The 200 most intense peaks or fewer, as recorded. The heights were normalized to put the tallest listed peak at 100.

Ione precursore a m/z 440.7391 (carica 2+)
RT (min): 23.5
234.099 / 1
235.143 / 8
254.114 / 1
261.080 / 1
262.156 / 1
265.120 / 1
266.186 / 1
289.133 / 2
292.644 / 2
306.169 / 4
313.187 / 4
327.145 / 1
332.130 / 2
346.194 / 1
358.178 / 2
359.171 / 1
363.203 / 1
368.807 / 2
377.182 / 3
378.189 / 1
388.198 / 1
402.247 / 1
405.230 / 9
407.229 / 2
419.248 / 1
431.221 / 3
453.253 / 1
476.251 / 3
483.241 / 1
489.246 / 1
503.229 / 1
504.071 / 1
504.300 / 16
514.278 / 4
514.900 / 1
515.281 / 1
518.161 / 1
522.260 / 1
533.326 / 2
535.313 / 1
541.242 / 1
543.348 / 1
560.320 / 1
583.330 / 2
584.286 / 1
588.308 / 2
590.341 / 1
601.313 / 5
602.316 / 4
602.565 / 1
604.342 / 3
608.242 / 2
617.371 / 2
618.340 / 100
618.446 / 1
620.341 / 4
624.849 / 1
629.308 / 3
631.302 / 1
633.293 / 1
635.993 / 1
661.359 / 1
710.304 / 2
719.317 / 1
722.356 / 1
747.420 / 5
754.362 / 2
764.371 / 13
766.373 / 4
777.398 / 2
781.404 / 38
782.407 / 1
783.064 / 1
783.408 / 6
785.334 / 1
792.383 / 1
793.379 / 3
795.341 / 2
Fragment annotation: a2 235.143; y2-NH3 289.133; internal NVV 313.187; b3-H2O 359.171; b3 377.182; b3 M+1 378.189; y3-NH3 388.198; y3 405.230; b4 476.251; y4 504.300; y5-NH3 601.313; y5-NH3 M+1 602.316; y5 618.340; y6-NH3 764.371; y6 781.404; y6 M+1 782.407
Leading candidate: VYNVVMR (prob. 0.99)
Modified residues: none | Monoisotopic mass: 879.4637 Da | Precursor mass error: -0.0 ppm | Share of listed intensity explained: 68% | Bonds covered: 4 of 6 | Protein: Sugar transporter (BKM63_03100, A0A1J7BX49) | Residues: 609-615 | Organism: Flavobacterium johnsoniae | Observed mass: 879.464 Da | Order taken from the database: V5-R7

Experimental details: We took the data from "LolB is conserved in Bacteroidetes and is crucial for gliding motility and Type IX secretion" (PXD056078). This sample is of Flavobacterium johnsoniae origin. enzyme=trypsin. The mass spectrometer was timsTOF Pro.